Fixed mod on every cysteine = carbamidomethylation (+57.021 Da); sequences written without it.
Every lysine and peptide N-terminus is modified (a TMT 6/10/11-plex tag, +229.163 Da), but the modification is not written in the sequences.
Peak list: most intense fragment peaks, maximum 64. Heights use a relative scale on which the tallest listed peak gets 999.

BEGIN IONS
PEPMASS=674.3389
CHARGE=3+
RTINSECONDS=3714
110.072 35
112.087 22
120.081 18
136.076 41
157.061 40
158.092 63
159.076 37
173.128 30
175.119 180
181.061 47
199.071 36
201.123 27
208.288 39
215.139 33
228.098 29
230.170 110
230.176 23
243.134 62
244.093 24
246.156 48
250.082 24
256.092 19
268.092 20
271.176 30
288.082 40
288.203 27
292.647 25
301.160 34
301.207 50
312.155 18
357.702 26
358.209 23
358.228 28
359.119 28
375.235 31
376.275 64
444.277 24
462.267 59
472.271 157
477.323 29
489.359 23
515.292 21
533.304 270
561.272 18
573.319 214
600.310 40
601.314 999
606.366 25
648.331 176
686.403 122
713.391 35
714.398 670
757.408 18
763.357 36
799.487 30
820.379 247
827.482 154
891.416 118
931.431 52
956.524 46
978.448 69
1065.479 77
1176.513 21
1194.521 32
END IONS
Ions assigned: 175.119 = y_1 +R | 288.203 = y_2 +L | 375.235 = y_3 +S | 462.267 = y_4 +S | 533.304 = y_5 +A | 648.331 = y_6 +D | 763.357 = y_7 +D | 820.379 = y_8 +G | 891.416 = y_9 +A | 978.448 = y_10 +S | 1065.479 = y_11 +S | 1194.521 = y_12 +E | 301.207 = b_1 +A | 358.228 = b_2 +G | 472.271 = b_3 +N | 601.314 = b_4 +E | 714.398 = b_5 +L | 827.482 = b_6 +L | 956.524 = b_7 +E | 158.092 = y_1-NH3 | 271.176 = y_2-NH3 | 358.209 = y_3-NH3 | 515.292 = y_5-H2O | 1176.513 = y_12-H2O | 444.277 = a_3 | 573.319 = a_4 | 686.403 = a_5 | 799.487 = a_6 | 159.076 = int SA | 173.128 = int SL-CO | 201.123 = int SL | 215.139 = int EL-CO | 243.134 = int EL | 244.093 = int NE | 288.082 = int GDD | 359.119 = int AGDD | 112.087 = imm R-NH3 | 230.170 = intact tag
Peptide: AGNELLESSAGDDASSLR (confidence 0.99)
PTMs: only the fixed ones
Elemental formula: C79[13C]4H138N23[15N]O34
Bonds covered: 17 of 17
Observed mass: 2019.995 Da
Stretches of unproven order: none

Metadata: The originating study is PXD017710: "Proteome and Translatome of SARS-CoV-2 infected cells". Origin (species): Homo sapiens. The proteins underwent trypsin digestion. MS/MS on Q Exactive HF, fragmentation by HCD.